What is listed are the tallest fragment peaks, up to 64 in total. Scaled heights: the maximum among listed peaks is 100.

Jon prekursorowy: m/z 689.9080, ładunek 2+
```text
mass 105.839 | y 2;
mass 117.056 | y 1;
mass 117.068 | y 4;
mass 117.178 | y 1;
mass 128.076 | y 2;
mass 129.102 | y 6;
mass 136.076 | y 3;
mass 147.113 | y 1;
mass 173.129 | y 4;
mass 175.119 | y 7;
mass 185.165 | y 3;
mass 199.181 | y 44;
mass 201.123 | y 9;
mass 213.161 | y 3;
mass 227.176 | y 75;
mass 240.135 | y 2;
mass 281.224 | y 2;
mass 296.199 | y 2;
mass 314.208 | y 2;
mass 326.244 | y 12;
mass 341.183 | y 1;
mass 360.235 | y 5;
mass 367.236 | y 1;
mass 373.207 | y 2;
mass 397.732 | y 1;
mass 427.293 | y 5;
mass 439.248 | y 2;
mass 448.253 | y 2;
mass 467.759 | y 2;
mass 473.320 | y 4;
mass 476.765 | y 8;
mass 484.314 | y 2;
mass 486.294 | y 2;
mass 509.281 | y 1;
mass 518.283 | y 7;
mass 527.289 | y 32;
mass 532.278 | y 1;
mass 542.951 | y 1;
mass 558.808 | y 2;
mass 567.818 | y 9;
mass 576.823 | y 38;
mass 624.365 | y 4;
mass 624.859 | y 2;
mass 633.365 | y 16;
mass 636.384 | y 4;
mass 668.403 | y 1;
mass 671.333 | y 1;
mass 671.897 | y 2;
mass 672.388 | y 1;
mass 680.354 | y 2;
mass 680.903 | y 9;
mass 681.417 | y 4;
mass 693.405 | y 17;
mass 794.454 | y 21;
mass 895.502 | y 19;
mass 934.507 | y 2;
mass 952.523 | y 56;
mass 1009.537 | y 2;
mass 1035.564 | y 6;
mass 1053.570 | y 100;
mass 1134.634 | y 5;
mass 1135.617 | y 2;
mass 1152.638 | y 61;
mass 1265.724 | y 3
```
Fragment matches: 175.119 y_1; 360.235 y_3; 473.320 y_4; 636.384 y_5; 693.405 y_6; 794.454 y_7; 397.732 y_7^2; 895.502 y_8; 448.253 y_8^2; 952.523 y_9; 476.765 y_9^2; 1053.570 y_10; 527.289 y_10^2; 1152.638 y_11; 576.823 y_11^2; 1265.724 y_12; 633.365 y_12^2; 227.176 b_2; 326.244 b_3; 427.293 b_4; 484.314 b_5; 439.248 y_8-18^2; 934.507 y_9-18; 467.759 y_9-18^2; 1035.564 y_10-18; 518.283 y_10-18^2; 1134.634 y_11-18; 1135.617 y_11-17; 567.818 y_11-18^2; 624.365 y_12-18^2; 668.403 b_7-18; 199.181 a_2; 680.903 p-18^2; 173.129 internal VT-28; 185.165 internal LV-28; 201.123 internal VT; 213.161 internal LV; 296.199 internal LVT-18; 314.208 internal LVT; 136.076 imm Y
Leading candidate: ILVTGTTGYIGKR
Confidence: confident
Also possible: none close
Formula: C62H107N17O18
Theoretical neutral mass: 1377.7980 Da
Cleavages seen: 11 of 12
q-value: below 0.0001
Taxon: Cellulophaga lytica
Stretches of unproven order: G11-K12

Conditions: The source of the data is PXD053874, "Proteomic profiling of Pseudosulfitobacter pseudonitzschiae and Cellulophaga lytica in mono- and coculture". Organisms in this study: Cellulophaga lytica and Pseudosulfitobacter pseudonitzschiae. Recorded for this sample: material: cells from agar colonies; medium: RMAR agar (1.2% agar). Digestion was done with trypsin. Which instrument and fragmentation? Orbitrap Exploris 480 and HCD.